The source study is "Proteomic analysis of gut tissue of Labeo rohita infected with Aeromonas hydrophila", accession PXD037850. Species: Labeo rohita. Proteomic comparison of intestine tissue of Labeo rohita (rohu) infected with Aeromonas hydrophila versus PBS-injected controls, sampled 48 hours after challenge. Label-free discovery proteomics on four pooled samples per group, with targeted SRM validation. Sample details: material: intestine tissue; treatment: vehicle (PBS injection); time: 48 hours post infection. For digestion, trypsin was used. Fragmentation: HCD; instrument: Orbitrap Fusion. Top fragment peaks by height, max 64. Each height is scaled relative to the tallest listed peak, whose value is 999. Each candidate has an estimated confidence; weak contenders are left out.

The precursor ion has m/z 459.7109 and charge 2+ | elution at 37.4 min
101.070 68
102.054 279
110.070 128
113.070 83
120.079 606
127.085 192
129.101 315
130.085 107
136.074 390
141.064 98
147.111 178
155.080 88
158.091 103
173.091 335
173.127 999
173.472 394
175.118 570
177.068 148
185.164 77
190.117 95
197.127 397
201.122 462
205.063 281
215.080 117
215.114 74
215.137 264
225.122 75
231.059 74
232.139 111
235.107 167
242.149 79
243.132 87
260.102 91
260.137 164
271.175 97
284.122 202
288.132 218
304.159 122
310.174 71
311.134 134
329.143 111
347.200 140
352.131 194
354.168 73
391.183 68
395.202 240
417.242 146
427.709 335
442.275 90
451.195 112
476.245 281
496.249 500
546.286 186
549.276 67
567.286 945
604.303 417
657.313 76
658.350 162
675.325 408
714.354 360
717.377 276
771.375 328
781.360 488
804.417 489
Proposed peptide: M(ox)GFATYGR
Confidence: very high, 99%
Formula: C40H59N11O12S
Mass error: +0.8 ppm
Bonds covered: 7 of 7
Neutral mass: 917.407 Da
Order not fixed by the main ion series: none
Fragment matches:
101.070 68 none
102.054 279 none
110.070 128 none
113.070 83 none
120.079 606 imm(F)
127.085 192 none
129.101 315 none
130.085 107 none
136.074 390 imm(Y)
141.064 98 b2-CH4SO
147.111 178 none
155.080 88 none
158.091 103 y1-NH3
173.091 335 none
173.127 999 none
173.472 394 none
175.118 570 y1
177.068 148 a2
185.164 77 none
190.117 95 none
197.127 397 none
201.122 462 none
205.063 281 b2
215.080 117 none
215.114 74 y2-NH3
215.137 264 none
225.122 75 none
231.059 74 none
232.139 111 y2
235.107 167 none
242.149 79 none
243.132 87 none
260.102 91 none
260.137 164 none
271.175 97 none
284.122 202 none
288.132 218 b3-CH4SO
304.159 122 none
310.174 71 none
311.134 134 none
329.143 111 none
347.200 140 none
352.131 194 b3
354.168 73 none
391.183 68 none
395.202 240 y3
417.242 146 none
427.709 335 p-CH4SO^2
442.275 90 none
451.195 112 p-NH3^2
476.245 281 none
496.249 500 y4
546.286 186 none
549.276 67 y5-H2O
567.286 945 y5
604.303 417 none
657.313 76 none
658.350 162 none
675.325 408 none
714.354 360 y6
717.377 276 none
771.375 328 y7
781.360 488 none
804.417 489 none